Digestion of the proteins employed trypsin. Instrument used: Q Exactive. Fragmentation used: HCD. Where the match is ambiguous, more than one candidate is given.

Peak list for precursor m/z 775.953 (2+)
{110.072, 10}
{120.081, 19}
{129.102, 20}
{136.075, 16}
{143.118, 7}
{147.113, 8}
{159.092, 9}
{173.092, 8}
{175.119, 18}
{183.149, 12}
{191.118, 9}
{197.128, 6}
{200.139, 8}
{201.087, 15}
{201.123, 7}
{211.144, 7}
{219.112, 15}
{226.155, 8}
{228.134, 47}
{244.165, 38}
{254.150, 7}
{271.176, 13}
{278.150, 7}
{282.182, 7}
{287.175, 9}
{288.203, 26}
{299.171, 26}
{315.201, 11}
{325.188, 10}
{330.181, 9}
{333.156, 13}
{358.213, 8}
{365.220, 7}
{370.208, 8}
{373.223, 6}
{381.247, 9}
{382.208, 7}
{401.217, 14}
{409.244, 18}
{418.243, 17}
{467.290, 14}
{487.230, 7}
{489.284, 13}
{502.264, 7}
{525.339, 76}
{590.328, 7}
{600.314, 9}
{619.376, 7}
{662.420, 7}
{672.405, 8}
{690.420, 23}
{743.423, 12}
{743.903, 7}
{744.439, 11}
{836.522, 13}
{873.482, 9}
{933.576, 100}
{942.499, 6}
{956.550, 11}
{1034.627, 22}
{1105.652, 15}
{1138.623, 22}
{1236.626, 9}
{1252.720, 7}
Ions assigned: {"y1": 147.113, "y2": 244.165, "y3": 315.201, "y5": 525.339, "y8": 836.522, "y9": 933.576, "y9^2+": 467.290, "y10": 1034.627, "y11": 1105.652, "y12": 1252.720, "b3": 228.134, "b4": 299.171, "y1-H2O": 129.102, "y2-H2O": 226.155, "b7-H2O": 600.314, "a3": 200.139, "a4": 271.176, "internal AT": 173.092, "internal IP-CO": 183.149, "internal AF-CO": 191.118, "internal IP": 211.144, "internal AF": 219.112, "internal PLA": 282.182, "internal PPTI": 409.244, "internal PPTIPL": 619.376, "imm F": 120.081}
Peptide matches:
1. GGIAFATPPTIPLAPK: 99%
Explained intensity: 57% | Backbone bonds with an ion: 10 of 15 | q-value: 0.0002 | Order not shown by the fragments: G1-I3, P9-I11, P12-L13